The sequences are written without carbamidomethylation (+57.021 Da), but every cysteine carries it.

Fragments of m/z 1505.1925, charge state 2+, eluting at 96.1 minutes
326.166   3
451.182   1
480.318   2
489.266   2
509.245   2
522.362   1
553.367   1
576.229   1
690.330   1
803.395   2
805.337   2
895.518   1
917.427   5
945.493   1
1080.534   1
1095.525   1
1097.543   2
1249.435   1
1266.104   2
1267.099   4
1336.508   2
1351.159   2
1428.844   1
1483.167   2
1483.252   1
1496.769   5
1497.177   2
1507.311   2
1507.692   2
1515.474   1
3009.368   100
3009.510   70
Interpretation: AEDYPIDLYFLM(+15.99)DLSDM(+15.99)QTNLENVK
Confidence: tentative, 60%
Fragment matches:
326.166   3 = n/a
451.182   1 = n/a
480.318   2 = n/a
489.266   2 = y4
509.245   2 = n/a
522.362   1 = n/a
553.367   1 = n/a
576.229   1 = b5
690.330   1 = n/a
803.395   2 = n/a
805.337   2 = n/a
895.518   1 = n/a
917.427   5 = b8
945.493   1 = y8
1080.534   1 = n/a
1095.525   1 = n/a
1097.543   2 = n/a
1249.435   1 = n/a
1266.104   2 = y21++
1267.099   4 = n/a
1336.508   2 = n/a
1351.159   2 = n/a
1428.844   1 = n/a
1483.167   2 = n/a
1483.252   1 = n/a
1496.769   5 = n/a
1497.177   2 = n/a
1507.311   2 = n/a
1507.692   2 = n/a
1515.474   1 = n/a
3009.368   100 = p
3009.510   70 = n/a

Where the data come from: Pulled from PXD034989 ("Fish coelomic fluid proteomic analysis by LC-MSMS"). The peptides result from digestion with trypsin. The spectra were recorded on timsTOF Pro.